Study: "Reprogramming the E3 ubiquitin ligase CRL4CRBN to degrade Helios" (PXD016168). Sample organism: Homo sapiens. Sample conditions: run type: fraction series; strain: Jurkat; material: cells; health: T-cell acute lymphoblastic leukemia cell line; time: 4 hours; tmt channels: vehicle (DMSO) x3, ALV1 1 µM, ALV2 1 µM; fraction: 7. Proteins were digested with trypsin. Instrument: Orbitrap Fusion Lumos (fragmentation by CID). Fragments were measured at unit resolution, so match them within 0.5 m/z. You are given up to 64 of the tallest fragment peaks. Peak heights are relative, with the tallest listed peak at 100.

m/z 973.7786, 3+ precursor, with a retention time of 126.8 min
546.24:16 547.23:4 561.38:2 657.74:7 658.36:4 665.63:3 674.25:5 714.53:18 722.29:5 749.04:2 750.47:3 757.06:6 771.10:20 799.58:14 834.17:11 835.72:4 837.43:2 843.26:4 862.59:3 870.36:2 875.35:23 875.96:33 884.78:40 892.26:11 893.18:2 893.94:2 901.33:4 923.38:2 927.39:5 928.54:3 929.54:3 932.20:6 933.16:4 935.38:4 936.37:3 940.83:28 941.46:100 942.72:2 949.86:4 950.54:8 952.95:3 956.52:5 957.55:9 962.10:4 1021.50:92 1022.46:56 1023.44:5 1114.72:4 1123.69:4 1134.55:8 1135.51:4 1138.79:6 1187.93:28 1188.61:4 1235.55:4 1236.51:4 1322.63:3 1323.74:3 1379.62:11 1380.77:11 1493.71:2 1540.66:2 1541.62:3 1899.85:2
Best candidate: (+229.16)-ESSHNSS(+79.97)FELIGSTIPSYQPC(+57.02)NR
Confidence: low
Other contenders: (+229.16)-ESSHNS(+79.97)SFELIGSTIPSYQPC(+57.02)NR (very low); (+229.16)-ESS(+79.97)HNSSFELIGSTIPSYQPC(+57.02)NR (very low); (+229.16)-ES(+79.97)SHNSSFELIGSTIPSYQPC(+57.02)NR (very low)
Positional isomers that this scan does not fully resolve.
Protein's organism: Homo sapiens
Interpreted peaks (top candidate):
ion	m/z
y4	546.24
y5	674.25
y6	837.43
y8	1021.50
y9	1134.55
y10	1235.55
y11	1322.63
y12	1379.62
b9^2+	657.74
b10^2+	714.53
b11	1540.66
b11^2+	771.10
b12^2+	799.58
b18^2+	1123.69
b19^2+	1187.93
y21-98^2+	1188.61
b12-98^2+	750.47
b13-18^2+	834.17
b19-98^2+	1138.79
b14-18^2+ or b14-17^2+	884.78
y4 iso1	547.23
y8 iso1	1022.46
y9 iso1	1135.51
y10 iso1	1236.51
y11 iso1	1323.74
y12 iso1	1380.77